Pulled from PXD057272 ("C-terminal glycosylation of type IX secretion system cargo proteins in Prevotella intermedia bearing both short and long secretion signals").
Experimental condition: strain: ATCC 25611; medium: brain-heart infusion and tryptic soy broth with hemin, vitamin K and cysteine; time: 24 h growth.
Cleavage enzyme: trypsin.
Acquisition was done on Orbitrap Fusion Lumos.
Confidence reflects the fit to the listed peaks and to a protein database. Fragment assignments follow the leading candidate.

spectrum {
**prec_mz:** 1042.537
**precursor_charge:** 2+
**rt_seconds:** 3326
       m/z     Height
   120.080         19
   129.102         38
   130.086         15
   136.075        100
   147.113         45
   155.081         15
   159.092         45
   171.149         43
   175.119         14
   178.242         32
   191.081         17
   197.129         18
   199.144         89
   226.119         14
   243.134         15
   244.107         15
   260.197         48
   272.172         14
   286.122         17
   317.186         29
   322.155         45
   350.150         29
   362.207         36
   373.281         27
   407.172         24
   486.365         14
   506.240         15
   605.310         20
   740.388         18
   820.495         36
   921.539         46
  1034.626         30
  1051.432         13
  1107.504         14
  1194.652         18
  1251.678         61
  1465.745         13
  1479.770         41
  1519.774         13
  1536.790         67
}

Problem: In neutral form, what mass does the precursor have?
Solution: By the relation M = (m/z − 1.00728) × 2, M is 2083.059 Da.

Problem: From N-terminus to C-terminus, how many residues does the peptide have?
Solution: The peptide has 18 residues.

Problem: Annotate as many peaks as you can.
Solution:
y1 +K	147.113
y2 +L	260.197
y3 +I	373.281
y4 +L	486.365
y7 +GNY	820.495
y8 +T	921.539
y9 +L	1034.626
y10 +C(+57.02)	1194.652
y11 +G	1251.678
y13 +PM	1479.770
y13++	740.388
y14 +G	1536.790
b2 +VV	199.144
b3 +Y	362.207
b5 +WG	605.310
y1-H2O	129.102
y1-NH3	130.086
y14-NH3	1519.774
a2	171.149
int GP	155.081
int WG	244.107
int GPM	286.122
int YW-CO	322.155
int YW	350.150
int YWG	407.172
int VYWG	506.240
Imm-Y	136.075
Imm-W	159.092

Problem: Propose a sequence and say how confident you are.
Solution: VVYWGPMGC(+57.02)LTGNYLILK
Assignment confidence: firm

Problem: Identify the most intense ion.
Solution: Identity of m/z 136.075: Imm-Y - the immonium ion of tyrosine.

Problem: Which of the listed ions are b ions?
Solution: b2, b3 and b5.